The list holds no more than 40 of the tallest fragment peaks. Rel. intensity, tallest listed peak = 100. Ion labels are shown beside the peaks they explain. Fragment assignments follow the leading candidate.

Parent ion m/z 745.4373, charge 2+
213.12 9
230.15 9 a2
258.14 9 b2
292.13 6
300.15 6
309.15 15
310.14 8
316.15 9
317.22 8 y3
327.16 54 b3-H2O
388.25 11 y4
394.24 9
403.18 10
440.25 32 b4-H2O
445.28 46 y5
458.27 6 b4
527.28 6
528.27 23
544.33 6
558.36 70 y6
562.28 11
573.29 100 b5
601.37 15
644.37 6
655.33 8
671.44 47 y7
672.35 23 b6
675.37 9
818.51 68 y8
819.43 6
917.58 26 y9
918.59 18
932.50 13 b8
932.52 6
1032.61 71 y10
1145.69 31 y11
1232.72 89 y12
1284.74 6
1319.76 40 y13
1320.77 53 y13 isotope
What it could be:
  [+57.0215]-LSSLDVFIIGAVAK: 85%
Modifications: carbamidomethylation on the N-terminus | Molecular formula: C69H116N16O20 | Cleavages seen: 11 of 13 | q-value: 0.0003 | From protein: Peroxisomal membrane protein PMP34 (SLC25A17, O43808) | Protein's organism: Homo sapiens | Residues the ladder does not order: V12-K14

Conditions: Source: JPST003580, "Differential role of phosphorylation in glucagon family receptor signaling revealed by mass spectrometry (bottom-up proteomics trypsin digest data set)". The sample derives from Homo sapiens. Protein cleavage by trypsin.